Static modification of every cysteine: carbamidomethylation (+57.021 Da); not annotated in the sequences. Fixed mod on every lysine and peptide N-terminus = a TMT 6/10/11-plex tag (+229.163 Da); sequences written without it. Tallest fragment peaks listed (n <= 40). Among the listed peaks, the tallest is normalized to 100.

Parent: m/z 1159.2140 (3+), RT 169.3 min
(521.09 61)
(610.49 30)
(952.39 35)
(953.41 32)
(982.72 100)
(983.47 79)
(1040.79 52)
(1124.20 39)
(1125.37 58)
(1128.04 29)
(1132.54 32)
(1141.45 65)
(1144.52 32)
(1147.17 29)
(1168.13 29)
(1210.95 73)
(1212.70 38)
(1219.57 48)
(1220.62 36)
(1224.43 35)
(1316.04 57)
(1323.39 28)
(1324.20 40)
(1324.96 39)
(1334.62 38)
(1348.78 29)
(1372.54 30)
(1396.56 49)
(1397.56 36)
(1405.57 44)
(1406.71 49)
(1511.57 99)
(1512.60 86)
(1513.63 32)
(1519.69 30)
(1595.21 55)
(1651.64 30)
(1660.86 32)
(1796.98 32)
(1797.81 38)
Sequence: EGTFCQTASGQDGSGPFLADFNGFSHLELR with an M+1 precursor, probability 80% or EGTFCQ[Deamidated]TASGQDGSGPFLADFNGFSHLELR, probability 5%
A deamidated peptide is hard to tell from a heavier isotope of the unmodified one.
Source protein: Agrin (AGRN, O00468) | Position in protein: 1620-1649 | Organism: Homo sapiens | Precursor neutral mass: 3474.620 Da (M+1 peak)
Fragment ions (first sequence): 982.72 = y_18²⁺, 1511.57 = b_12, 1512.60 = b_12 isotope, 1396.56 = b_11, 1219.57 = y_10, 1405.57 = y_12, 1334.62 = y_11, 1220.62 = y_10 isotope, 1397.56 = b_11 isotope, 952.39 = b_6, 1132.54 = y_21²⁺, 610.49 = y_10²⁺

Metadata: The analysed material came from Homo sapiens. Cleavage enzyme: trypsin. The fragmentation method was CID, and the measurements were made on Orbitrap Fusion. Expect fragment mass errors of up to 0.5 m/z.